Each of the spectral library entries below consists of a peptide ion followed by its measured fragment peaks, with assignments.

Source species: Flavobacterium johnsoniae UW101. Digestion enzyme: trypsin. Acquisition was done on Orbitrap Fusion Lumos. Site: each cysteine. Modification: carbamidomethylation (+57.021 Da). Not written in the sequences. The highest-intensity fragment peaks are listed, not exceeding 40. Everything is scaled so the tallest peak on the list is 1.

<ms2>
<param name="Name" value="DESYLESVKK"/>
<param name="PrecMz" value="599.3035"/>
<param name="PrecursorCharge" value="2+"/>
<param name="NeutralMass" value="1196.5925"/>
<moz>115.086 129.102 130.086 136.075 147.112 171.245 175.118 178.209 181.060 186.087 199.071 217.081 223.107 234.356 245.076 249.159 251.102 251.624 257.123 275.208 278.079 314.098 332.108 389.707 405.209 461.306 477.772 518.292 521.788 590.349 681.355 703.433 746.429 778.408 861.464 866.497 941.443 953.529 1055.480 1071.602</moz>
<I>0.09 0.51 0.10 0.28 0.20 0.07 0.16 0.09 0.15 0.13 0.11 0.92 0.23 0.07 0.76 0.10 0.11 0.08 0.11 0.18 0.18 0.37 0.24 0.19 0.26 0.24 0.10 0.12 0.11 0.31 0.11 0.78 0.10 1.00 0.12 0.48 0.16 0.90 0.14 0.15</I>
<annotation>"" "y1-H2O" "y1-NH3" "Imm-Y" "y1" "" "" "" "" "" "" "a2" "int(SY-CO)" "" "b2" "" "int(SY)" "" "" "y2" "" "b3-H2O" "b3" "" "" "y4" "" "" "" "y5" "" "y6" "" "" "" "y7" "" "y8" "" ""</annotation>
</ms2>
Probability: 99%